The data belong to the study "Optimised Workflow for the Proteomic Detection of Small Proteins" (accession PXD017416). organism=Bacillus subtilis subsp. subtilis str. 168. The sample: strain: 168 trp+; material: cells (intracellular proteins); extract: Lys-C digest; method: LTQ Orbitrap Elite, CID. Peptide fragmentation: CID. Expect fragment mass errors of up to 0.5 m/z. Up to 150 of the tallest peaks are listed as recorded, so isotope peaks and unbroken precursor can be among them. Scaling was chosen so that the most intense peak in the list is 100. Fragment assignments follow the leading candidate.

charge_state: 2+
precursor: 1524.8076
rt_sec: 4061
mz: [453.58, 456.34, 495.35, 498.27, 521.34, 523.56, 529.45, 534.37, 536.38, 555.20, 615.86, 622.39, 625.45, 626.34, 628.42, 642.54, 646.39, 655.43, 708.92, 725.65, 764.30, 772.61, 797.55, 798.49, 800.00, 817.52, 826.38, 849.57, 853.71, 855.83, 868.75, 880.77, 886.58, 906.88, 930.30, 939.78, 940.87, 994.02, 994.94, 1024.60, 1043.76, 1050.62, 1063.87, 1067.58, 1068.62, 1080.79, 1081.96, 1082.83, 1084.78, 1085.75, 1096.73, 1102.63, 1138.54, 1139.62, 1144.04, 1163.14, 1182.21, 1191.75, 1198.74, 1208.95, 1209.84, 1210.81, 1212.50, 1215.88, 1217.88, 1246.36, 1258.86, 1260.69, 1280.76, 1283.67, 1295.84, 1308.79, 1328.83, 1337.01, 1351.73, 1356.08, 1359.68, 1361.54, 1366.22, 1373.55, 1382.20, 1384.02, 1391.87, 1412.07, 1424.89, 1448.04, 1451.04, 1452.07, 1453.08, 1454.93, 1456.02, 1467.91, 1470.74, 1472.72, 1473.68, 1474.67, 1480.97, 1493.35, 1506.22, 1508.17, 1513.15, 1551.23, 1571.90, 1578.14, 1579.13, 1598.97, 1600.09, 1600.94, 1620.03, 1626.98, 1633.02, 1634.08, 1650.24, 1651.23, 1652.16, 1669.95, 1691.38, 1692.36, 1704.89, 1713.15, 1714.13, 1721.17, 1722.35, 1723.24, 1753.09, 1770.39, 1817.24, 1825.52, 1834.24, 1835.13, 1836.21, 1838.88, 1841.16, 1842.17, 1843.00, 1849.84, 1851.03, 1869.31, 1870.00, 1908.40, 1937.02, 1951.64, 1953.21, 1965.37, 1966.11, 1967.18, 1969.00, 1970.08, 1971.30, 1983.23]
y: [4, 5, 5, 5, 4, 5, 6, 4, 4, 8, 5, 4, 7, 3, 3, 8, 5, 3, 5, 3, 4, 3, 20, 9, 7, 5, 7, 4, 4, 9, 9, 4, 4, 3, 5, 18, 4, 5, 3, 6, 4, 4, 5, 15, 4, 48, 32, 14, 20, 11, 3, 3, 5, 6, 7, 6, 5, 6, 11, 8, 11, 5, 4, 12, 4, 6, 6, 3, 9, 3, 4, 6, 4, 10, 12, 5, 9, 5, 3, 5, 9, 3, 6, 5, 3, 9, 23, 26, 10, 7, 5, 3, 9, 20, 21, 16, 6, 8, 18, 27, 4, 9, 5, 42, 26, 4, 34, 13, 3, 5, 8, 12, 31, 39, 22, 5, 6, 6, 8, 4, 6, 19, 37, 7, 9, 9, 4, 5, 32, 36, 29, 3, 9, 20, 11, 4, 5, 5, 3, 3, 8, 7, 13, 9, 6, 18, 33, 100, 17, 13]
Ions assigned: y(9) at 1080.79, y(14) iso1 at 1651.23, y(16) iso1 at 1835.13, b(18) at 1969.00, y(9) iso1 at 1081.96, y(16) at 1834.24, y(14) at 1650.24, y(12) at 1451.04, b(10) at 1084.78, y(15) at 1721.17, b(10)-NH3 at 1067.58, b(11) at 1215.88, b(11)-NH3 at 1198.74, b(10) iso1 at 1085.75, y(11) at 1337.01, b(17) at 1841.16, y(17) at 1965.37, b(8)-NH3 at 868.75, y(7) at 855.83, y(10) at 1208.95, y(5) at 642.54, y(4) at 529.45, b(4)-NH3 at 495.35, y(9)-NH3 at 1063.87, b(12) at 1328.83, b(15) at 1598.97, y(16)-NH3 at 1817.24, b(10)-NH3 iso1 at 1068.62, b(16) at 1713.15
Peptide call: [Carbamidomethyl]-NNILSQASQAMLAQANQQPQNVLQLLR (more likely than not, 65%) / anything else (less likely, 35%)
Neutral mass: 3047.601 Da